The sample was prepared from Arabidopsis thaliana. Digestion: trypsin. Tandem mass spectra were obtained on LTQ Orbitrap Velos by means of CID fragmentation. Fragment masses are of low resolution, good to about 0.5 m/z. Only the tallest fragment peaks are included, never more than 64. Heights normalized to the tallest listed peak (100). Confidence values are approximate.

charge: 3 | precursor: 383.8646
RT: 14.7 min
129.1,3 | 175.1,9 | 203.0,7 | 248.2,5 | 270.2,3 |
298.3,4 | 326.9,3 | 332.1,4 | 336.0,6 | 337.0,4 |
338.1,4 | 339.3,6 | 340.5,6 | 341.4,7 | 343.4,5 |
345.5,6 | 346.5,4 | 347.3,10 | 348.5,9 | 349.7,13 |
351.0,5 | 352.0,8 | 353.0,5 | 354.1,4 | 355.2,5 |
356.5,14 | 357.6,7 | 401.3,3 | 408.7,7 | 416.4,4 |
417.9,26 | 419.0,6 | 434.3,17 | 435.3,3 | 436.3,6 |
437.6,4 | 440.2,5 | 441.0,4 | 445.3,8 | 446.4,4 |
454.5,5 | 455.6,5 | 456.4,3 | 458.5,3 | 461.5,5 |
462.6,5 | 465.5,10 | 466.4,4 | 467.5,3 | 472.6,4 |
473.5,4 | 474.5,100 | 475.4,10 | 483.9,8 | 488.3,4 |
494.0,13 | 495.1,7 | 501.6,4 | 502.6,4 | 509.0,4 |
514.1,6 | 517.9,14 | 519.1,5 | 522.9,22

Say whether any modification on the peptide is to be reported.
No, there is none to report.

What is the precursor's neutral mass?
1148.572 Da, from (m/z − 1.00728) × 3.

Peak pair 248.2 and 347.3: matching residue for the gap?
Spacing 99.1 -> valine (V), residue mass 99.1.

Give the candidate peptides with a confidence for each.
DSLRDESVTK
Assignment confidence: confident

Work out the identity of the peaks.
y2+ 248.2
y3+ 347.3
y4+ 434.3
y7++ 417.9
y8++ 474.5
y9++ 517.9
b2+ 203.0
b6-H2O++ 349.7
a2+ 175.1
y4+ iso1 435.3

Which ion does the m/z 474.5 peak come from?
Peak at m/z 474.5, assigned y8++: the last 8 residues (LRDESVTK), charge 2+.